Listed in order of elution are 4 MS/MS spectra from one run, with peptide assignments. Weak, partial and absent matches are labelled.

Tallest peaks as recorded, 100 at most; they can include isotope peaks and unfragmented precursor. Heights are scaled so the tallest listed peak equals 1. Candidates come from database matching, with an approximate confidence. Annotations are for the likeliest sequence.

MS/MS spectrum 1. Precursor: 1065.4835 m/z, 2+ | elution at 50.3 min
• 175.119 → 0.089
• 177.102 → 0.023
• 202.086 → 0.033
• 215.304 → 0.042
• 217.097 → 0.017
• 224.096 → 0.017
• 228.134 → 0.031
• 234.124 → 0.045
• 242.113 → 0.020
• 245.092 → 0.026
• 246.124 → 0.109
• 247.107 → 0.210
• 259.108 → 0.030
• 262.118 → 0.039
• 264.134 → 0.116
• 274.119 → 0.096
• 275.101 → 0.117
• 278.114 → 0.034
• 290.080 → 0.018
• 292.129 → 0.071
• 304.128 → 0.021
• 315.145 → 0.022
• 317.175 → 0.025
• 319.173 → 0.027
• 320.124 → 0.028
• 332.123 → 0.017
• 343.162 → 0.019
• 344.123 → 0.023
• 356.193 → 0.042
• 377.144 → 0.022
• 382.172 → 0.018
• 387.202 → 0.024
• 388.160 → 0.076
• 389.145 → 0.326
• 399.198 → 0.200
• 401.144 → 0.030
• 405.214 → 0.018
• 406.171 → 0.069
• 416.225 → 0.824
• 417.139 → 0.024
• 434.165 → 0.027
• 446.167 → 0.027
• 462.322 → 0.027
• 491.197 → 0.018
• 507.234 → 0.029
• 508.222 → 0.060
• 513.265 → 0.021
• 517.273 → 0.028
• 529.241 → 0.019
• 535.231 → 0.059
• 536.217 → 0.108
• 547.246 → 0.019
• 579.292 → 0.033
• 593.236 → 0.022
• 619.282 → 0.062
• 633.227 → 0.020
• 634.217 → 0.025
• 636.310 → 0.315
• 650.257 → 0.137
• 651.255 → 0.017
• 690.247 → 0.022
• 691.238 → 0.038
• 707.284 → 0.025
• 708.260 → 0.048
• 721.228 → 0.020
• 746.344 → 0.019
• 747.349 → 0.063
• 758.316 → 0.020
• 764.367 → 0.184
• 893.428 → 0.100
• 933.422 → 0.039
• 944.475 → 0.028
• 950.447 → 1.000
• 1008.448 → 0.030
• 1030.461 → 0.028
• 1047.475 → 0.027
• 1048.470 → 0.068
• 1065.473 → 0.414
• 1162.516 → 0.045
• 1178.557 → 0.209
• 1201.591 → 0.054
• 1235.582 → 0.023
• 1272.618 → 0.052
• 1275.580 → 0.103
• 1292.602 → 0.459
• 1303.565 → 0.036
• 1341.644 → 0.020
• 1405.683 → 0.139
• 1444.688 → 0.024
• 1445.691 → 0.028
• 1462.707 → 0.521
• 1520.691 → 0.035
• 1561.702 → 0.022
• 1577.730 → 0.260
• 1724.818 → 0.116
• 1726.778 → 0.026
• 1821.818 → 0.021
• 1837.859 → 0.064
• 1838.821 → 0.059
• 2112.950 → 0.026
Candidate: not identified

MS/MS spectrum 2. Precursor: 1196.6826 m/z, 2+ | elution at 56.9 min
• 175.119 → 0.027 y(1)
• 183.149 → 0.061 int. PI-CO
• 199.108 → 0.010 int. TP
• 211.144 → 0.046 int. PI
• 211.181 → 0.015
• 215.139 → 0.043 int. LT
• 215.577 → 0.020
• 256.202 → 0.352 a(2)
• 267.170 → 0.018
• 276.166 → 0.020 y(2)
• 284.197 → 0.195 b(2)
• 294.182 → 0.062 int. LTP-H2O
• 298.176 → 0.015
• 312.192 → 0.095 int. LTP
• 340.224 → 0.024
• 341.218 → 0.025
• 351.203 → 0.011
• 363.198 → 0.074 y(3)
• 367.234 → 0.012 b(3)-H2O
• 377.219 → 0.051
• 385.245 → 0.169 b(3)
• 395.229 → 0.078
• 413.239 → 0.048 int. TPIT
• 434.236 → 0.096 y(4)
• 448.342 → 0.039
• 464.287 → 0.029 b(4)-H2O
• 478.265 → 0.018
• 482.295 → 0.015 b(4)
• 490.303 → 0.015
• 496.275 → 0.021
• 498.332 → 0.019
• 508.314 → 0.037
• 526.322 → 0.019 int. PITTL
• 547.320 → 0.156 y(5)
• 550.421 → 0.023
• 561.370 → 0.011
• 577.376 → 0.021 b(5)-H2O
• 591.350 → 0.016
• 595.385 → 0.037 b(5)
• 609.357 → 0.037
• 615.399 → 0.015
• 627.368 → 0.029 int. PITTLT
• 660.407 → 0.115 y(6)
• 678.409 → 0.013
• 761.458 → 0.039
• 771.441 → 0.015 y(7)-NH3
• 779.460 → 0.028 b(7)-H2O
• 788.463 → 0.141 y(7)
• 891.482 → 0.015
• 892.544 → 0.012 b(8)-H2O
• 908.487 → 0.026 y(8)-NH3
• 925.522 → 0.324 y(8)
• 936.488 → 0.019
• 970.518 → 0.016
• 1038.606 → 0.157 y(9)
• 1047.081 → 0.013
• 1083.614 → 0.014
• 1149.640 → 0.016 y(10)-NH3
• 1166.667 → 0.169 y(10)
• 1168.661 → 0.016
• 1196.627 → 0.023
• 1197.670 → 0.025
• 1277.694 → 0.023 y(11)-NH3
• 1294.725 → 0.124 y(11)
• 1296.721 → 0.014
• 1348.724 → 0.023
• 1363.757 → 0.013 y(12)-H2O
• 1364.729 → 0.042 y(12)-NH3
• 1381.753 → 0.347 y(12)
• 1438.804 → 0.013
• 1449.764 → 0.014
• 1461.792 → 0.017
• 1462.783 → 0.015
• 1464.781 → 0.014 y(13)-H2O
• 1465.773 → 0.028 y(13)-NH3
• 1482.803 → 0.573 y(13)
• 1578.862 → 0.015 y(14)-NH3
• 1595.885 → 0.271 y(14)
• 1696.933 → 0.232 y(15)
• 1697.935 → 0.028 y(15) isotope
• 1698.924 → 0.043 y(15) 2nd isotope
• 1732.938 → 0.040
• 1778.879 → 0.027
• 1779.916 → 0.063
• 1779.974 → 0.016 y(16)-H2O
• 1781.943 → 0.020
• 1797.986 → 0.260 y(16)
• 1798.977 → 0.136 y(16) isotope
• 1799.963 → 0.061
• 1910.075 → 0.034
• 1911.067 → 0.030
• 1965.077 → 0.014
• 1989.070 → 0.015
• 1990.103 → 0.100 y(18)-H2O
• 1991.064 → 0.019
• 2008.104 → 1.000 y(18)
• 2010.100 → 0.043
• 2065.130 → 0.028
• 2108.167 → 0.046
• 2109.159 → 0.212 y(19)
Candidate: (cam)-LLTPITTLTSQQIHQILASTR (70%)

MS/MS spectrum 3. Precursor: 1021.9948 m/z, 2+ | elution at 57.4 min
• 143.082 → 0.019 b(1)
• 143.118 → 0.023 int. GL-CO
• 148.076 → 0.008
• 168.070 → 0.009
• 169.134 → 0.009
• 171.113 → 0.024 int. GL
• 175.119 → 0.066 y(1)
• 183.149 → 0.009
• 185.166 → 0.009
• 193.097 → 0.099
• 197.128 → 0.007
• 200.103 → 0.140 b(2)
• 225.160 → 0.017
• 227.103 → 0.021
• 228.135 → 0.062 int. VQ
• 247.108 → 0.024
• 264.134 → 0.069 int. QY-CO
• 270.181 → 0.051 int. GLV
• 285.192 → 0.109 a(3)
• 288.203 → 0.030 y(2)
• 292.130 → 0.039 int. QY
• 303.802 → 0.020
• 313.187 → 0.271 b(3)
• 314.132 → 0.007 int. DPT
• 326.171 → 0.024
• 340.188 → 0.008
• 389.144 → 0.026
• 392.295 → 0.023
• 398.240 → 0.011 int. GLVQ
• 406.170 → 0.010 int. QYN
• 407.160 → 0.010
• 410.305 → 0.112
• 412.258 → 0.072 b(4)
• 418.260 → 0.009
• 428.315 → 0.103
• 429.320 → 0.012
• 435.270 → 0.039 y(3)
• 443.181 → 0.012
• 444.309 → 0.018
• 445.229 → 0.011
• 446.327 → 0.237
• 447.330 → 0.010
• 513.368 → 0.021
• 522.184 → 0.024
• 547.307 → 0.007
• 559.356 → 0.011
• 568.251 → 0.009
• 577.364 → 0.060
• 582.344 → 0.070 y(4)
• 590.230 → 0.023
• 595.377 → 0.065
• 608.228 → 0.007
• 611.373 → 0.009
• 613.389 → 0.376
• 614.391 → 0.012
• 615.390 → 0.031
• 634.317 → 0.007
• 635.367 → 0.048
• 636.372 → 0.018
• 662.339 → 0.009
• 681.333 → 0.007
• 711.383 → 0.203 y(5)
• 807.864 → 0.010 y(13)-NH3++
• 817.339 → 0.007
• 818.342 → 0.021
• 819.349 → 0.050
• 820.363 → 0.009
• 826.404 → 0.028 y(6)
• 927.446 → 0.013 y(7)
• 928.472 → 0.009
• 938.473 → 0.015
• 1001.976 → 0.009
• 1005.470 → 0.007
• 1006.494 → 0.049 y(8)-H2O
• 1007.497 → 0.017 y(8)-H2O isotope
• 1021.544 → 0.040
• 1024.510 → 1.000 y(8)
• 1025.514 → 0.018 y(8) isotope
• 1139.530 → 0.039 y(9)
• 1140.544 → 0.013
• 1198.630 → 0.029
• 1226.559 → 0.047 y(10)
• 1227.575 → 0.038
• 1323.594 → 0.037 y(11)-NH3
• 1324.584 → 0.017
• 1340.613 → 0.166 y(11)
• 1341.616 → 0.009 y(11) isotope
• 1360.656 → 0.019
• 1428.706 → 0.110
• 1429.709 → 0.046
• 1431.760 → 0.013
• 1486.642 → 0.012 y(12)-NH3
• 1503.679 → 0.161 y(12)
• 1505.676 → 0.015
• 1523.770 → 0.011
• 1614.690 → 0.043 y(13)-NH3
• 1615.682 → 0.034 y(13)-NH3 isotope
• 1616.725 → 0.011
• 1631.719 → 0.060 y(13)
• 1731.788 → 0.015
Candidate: (carb)-VGLVQYNSDPTDEFFLR (85%)
Formula: C92H135N23O30 | Mass error: +0.3 ppm | Residues the ladder does not order: none

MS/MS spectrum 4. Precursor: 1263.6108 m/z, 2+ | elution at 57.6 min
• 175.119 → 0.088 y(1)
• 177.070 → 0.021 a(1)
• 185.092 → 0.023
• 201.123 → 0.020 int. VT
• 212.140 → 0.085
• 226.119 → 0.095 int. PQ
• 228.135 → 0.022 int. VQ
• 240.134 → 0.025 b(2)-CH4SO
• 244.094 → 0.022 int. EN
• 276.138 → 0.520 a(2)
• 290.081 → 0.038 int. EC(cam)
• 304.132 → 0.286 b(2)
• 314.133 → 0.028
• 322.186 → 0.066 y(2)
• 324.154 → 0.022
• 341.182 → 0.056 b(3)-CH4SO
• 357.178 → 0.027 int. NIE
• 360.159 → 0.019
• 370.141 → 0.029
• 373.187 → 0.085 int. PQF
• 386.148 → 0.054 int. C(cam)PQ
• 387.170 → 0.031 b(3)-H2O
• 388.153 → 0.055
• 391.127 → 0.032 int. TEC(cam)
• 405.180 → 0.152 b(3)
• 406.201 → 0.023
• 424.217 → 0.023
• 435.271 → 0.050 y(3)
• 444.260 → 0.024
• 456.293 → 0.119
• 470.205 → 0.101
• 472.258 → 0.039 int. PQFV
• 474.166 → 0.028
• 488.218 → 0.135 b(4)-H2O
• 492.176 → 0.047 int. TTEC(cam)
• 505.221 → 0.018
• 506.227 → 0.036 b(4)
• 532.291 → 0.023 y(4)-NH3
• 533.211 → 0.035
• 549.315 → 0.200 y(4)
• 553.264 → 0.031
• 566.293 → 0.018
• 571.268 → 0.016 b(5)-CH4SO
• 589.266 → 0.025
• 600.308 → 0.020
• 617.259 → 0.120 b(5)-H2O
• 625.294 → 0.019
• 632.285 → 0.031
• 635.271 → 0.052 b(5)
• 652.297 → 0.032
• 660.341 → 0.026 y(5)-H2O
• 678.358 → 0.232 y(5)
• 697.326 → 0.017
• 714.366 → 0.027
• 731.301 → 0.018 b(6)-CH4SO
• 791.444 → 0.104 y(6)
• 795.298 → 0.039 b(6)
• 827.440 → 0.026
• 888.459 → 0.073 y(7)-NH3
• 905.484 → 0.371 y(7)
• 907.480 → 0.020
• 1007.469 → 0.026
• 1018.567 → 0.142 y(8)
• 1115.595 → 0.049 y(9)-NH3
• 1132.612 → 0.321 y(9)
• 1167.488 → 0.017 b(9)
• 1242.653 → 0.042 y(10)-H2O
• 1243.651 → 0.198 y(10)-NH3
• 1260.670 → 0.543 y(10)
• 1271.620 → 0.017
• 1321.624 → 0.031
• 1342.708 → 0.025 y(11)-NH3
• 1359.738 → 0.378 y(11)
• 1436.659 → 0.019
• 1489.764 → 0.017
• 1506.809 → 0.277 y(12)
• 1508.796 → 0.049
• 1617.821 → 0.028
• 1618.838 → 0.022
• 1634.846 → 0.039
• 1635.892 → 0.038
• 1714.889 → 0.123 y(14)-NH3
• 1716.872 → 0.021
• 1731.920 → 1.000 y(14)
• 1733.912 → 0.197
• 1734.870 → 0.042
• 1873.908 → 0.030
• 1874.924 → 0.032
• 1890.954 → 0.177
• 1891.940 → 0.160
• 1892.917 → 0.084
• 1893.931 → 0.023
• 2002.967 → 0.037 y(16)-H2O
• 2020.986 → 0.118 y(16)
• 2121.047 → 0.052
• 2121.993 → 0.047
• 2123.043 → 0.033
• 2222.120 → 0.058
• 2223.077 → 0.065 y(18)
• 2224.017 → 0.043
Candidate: (cam)-M(ox)VTTEC(cam)PQFVQNINIENLFR (70%)

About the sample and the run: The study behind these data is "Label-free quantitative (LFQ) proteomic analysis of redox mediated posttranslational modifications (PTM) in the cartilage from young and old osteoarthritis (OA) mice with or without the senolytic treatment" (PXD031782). Species: Mus musculus. Proteolytic enzyme: trypsin. Run on Q Exactive HF.